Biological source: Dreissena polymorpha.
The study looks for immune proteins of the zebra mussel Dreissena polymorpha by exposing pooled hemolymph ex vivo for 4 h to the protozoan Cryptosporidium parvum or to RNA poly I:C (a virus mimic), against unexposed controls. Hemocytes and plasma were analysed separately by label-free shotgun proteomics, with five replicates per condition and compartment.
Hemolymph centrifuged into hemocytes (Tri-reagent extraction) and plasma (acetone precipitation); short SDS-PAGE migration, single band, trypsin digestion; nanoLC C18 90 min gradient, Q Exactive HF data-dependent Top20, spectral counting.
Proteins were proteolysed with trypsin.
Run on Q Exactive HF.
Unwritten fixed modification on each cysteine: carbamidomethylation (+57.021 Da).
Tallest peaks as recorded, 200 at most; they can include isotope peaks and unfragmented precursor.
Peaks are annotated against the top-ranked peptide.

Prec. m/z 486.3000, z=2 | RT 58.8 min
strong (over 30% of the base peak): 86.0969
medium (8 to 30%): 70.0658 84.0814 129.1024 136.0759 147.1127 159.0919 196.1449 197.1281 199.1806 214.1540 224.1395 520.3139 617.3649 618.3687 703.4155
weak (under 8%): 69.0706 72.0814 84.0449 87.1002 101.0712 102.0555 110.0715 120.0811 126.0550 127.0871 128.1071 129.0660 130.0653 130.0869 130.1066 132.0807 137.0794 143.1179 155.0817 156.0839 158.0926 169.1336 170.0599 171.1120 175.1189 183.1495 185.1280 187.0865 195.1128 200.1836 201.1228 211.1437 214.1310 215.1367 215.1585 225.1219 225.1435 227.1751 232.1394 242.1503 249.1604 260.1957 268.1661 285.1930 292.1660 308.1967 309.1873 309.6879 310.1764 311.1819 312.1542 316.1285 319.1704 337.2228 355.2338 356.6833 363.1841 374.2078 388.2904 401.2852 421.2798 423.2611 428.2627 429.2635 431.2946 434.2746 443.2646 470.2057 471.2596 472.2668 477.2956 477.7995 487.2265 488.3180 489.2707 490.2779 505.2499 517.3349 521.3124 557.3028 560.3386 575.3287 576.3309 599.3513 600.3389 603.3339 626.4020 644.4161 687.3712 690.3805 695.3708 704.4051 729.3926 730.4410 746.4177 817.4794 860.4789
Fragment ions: y1 +K = 147.11; y2 +Y = 310.18; y3 +L = 423.26; y4 +P = 520.31; y5 +P = 617.36; y5++ = 309.19; b2 +QL = 242.15; b3 +I = 355.23; y1-H2O = 129.10; y1-NH3 = 130.09; y2-H2O = 292.17; y5-NH3 = 600.34; b2-H2O = 224.14; b2-NH3 = 225.12; b3-H2O = 337.22; b4-H2O = 434.27; b6-H2O = 644.42; a1 = 101.07; a2 = 214.15; precursor-H2O++ = 477.30; int IP-CO = 183.15; int PP = 195.11; int LI-CO = 199.18; int IP = 211.14; int LI = 227.18; int IPP = 308.20; int PLY = 374.21; int LIPP = 421.28; int PPLY = 471.26; imm(P) = 70.07; imm(Q-NH3) = 84.04; imm(K-NH3) = 84.08; imm(L/I) = 86.10; imm(Y) = 136.08; imm(L/I) isotope = 87.10; y1-H2O isotope = 130.11; imm(Y) isotope = 137.08; int LI-CO isotope = 200.18; a2 isotope = 215.16; b2-H2O isotope = 225.14; y5++ isotope = 309.69; y2 isotope = 311.18; int PPLY isotope = 472.27; precursor-H2O++ isotope = 477.80; y4 isotope = 521.31; y5 isotope = 618.37
First choice: QLIPPLYK [99%]
Mods: none
Calculated mass: 970.5852 Da
Explained intensity: 64%
Bonds covered: 6 of 7
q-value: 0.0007
Protein's organism: Dreissena polymorpha
Precursor neutral mass: 970.585 Da
Stretches of unproven order: Q1-L2